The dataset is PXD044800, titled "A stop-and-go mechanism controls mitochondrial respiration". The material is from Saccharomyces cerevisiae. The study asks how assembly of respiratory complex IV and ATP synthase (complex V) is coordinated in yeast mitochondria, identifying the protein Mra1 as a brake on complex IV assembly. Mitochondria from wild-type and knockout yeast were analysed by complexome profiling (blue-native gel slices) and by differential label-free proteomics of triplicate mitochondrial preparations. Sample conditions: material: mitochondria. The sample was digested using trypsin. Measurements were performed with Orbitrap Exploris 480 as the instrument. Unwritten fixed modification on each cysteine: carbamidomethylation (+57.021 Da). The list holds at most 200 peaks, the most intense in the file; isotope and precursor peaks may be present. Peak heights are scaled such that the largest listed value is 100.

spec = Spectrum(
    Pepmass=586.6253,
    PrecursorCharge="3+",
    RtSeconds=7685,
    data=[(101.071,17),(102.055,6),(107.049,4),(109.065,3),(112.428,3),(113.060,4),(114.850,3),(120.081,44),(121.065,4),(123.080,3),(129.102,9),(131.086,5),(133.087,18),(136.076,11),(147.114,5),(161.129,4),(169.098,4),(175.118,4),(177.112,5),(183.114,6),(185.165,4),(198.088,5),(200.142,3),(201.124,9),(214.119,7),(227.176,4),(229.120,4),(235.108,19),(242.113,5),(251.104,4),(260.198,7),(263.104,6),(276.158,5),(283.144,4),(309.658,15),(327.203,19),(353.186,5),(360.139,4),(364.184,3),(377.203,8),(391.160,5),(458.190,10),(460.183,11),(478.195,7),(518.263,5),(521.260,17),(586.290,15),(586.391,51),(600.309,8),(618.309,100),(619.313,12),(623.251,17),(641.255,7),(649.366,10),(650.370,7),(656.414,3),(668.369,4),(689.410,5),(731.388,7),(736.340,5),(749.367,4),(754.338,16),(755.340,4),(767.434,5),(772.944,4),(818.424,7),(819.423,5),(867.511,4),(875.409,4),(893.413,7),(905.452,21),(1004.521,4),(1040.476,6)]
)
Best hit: no confident match